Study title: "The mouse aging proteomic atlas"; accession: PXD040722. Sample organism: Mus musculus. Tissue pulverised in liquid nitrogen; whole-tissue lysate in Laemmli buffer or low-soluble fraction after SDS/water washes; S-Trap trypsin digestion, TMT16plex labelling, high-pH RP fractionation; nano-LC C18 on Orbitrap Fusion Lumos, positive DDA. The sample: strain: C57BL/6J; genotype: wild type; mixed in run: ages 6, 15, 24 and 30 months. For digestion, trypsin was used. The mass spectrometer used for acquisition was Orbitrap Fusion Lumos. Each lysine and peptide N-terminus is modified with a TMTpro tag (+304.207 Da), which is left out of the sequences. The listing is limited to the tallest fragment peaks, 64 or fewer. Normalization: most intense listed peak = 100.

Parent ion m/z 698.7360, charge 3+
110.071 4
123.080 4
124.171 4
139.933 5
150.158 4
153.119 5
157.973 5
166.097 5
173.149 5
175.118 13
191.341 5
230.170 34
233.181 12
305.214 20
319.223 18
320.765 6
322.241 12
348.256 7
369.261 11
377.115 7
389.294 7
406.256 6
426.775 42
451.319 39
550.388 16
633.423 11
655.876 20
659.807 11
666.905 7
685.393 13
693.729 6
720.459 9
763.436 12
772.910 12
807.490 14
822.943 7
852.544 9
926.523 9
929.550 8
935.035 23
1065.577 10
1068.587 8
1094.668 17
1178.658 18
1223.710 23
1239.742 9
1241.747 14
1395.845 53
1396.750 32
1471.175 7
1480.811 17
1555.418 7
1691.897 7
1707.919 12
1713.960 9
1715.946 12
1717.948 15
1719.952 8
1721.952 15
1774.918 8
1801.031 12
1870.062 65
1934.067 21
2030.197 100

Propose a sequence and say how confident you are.
KDIEESSM[Oxidation]VK (high)

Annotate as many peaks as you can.
ion	m/z
cleaved tag	305.214
b1++	369.261
b2++	426.775
y1	451.319
y2	550.388
y3-CH4SO	633.423
b6++	655.876
y4-CH4SO	720.459
b8++	772.910
y5-CH4SO	807.490
b2	852.544
y7-CH4SO	1065.577
b4	1094.668
y8-CH4SO	1178.658
b5	1223.710
b8-CH4SO	1480.811